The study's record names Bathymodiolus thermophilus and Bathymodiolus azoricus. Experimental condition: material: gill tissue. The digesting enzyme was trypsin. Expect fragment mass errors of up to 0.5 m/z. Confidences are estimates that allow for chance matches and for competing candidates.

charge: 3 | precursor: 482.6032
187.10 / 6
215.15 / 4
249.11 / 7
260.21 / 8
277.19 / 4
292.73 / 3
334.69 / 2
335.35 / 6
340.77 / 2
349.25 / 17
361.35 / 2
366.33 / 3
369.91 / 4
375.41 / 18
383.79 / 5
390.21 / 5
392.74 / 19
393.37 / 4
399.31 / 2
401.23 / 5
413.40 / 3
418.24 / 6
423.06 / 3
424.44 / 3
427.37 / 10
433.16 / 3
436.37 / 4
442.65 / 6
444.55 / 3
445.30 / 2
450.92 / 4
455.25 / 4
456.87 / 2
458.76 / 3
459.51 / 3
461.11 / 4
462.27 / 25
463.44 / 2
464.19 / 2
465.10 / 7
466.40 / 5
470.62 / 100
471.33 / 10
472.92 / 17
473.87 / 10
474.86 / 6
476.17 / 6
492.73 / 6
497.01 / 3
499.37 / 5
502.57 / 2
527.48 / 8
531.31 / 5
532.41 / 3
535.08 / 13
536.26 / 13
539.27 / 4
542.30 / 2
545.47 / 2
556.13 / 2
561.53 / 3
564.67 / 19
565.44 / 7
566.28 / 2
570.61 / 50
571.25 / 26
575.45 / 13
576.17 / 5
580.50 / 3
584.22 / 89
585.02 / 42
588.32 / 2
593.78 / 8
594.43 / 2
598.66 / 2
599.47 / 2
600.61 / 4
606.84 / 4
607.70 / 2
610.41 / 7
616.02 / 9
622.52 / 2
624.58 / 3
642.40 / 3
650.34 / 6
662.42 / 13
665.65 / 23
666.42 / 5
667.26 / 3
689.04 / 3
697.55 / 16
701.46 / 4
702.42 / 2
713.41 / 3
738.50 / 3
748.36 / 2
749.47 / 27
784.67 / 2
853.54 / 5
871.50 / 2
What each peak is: [(260.21, "y2+"), (349.25, "b6++"), (375.41, "y7++ or y3+"), (392.74, "b7++"), (427.37, "b8-H2O++"), (462.27, "y4+"), (463.44, "y4+ 13C"), (536.26, "b10++"), (575.45, "y5+"), (584.22, "b5+"), (662.42, "y6+"), (697.55, "b6+"), (749.47, "y7+"), (871.50, "b8+")]
ID: RIEQGLSSISDLK
Posterior probability: 99%
Other possibilities: nothing close
Modifications: none; Formula: C61H108N18O22; Calculated mass: 1444.7886 Da; Precursor mass error: -0.5 ppm; Matched intensity: 31%; Backbone bonds with an ion: 7 of 12; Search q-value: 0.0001; Neutral mass: 1444.788 Da